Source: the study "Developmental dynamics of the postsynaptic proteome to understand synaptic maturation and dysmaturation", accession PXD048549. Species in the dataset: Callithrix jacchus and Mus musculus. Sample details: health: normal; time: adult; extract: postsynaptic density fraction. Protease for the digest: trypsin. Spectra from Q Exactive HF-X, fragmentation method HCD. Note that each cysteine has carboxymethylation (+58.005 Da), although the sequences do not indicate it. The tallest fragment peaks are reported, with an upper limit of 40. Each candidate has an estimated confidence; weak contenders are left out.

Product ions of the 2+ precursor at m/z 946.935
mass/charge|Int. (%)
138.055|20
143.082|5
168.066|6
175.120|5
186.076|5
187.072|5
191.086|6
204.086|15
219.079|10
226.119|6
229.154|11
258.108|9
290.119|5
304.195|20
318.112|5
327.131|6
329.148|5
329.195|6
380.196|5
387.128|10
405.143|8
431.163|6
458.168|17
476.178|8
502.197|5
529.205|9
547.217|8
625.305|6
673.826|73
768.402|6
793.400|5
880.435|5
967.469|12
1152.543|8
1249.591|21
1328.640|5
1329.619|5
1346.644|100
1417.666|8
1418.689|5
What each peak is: {"143.08": "internal AA", "175.12": "y1", "187.07": "internal AD", "191.09": "a2", "219.08": "b2", "258.11": "internal ADA", "290.12": "b3", "318.11": "internal MAD", "329.15": "internal ADAA", "329.20": "y3", "380.20": "internal PPGQ", "387.13": "b4-H2O", "405.14": "b4", "458.17": "b5-H2O", "476.18": "b5", "529.21": "b6-H2O", "547.22": "b6", "625.31": "y12²⁺", "673.83": "y13²⁺", "793.40": "y7", "880.44": "y8", "967.47": "y9", "1152.54": "y11", "1249.59": "y12", "1328.64": "y13-H2O", "1329.62": "y13-NH3", "1346.64": "y13", "1417.67": "y14"}
What it could be:
1. SMADAAPPGQSSGPFYGPR | very high, 99%
Modified residues: none
Molecular formula: C82H121N23O27S
Share of listed intensity explained: 77%
Bonds covered: 12 of 18
Source protein: Bassoon presynaptic cytomatrix protein (BSN, F6T4B8)
Protein positions: 1932-1950
Taxon: Callithrix jacchus
Neutral mass: 1891.855 Da